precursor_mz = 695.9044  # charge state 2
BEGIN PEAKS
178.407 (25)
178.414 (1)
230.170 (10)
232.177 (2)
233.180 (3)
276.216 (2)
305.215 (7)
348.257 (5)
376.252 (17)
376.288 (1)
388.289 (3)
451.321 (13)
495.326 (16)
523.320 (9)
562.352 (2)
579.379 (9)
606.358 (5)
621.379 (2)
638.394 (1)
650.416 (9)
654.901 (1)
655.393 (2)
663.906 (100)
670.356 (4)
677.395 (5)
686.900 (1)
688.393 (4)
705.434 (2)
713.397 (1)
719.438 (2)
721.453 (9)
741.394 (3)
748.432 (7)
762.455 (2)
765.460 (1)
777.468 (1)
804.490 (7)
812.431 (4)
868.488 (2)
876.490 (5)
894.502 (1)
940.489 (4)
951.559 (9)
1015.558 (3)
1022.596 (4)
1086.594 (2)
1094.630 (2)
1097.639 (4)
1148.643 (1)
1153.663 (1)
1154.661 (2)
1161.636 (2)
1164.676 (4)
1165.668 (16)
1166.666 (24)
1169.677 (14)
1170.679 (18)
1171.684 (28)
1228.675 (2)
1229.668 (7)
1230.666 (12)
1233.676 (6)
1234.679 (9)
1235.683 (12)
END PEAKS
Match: [+304.2071]-AFM[+15.9949]AAQK[+304.2071], probability 0.99
Elemental formula: C50[13C]14H105N11[15N]4O16S
Calculated mass: 1389.7936 Da
Error: +0.5 ppm
Cleavages seen: 6 of 6
From protein: Epithelial splicing regulatory protein 1 (ESRP1, Q6NXG1)
Location: 501-507
Taxon: Homo sapiens
Order not fixed by the main ion series: none
Peak assignments:
y1: 451.32
y2: 579.38
y3: 650.42
y4: 721.45
y5: 868.49
y6: 1015.56
b1: 376.25
b2: 523.32
b3: 670.36
b4: 741.39
b5: 812.43
b6: 940.49
y2-NH3: 562.35
y5-CH4SO: 804.49
y6-CH4SO: 951.56
b3-CH4SO: 606.36
b4-CH4SO: 677.40
b5-CH4SO: 748.43
b6-CH4SO: 876.49
a1: 348.26
a2: 495.33
a4: 713.40
precursor-CH4SO++: 663.91
precursor-H2O++: 686.90
whole tag: 305.22

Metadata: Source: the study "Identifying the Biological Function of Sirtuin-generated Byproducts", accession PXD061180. The sample derives from Homo sapiens. The protease here was trypsin. Tandem mass spectra were obtained on Orbitrap Fusion Lumos by means of HCD fragmentation.